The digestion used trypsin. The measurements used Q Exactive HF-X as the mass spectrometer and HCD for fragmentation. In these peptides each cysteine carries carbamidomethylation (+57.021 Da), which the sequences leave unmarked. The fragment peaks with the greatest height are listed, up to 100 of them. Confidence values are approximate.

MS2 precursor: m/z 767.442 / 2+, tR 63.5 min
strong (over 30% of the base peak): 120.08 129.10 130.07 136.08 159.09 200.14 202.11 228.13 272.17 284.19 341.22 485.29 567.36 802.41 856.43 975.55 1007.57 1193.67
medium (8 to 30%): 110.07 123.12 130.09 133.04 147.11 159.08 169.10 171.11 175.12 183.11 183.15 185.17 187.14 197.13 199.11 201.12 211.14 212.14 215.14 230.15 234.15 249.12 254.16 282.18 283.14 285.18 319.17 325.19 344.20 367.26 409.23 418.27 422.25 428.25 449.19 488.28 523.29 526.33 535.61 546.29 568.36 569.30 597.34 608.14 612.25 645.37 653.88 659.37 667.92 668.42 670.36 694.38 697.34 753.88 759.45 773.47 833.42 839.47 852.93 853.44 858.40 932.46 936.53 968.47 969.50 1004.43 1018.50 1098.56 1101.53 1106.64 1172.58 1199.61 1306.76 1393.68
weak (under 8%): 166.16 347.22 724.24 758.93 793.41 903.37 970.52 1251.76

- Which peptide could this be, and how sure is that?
    NLLSVAYKNVIGSR (99%)

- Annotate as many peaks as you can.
  b2: 228.13
a2: 200.14
imm(Y): 136.08
y11: 1193.67
y9: 1007.57
b3: 341.22
y8: 936.53
y1: 175.12
y12(2+): 653.88
y6: 645.37
y7: 773.47
y10: 1106.64
y12: 1306.76
b4: 428.25
y11(2+): 597.34
y3: 319.17
parent-17(2+): 758.93

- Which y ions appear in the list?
  y1, y3, y6, y7, y8, y9, y10, y11 and y12.

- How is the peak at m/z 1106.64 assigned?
  The peak at m/z 1106.64 is y10: the last 10 residues (VAYKNVIGSR), charge 1+.

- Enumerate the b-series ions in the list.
  b2, b3 and b4.

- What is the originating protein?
  14-3-3-like protein (1433:1, D7FN58), residues 43 to 56 (shared; other genes: 1).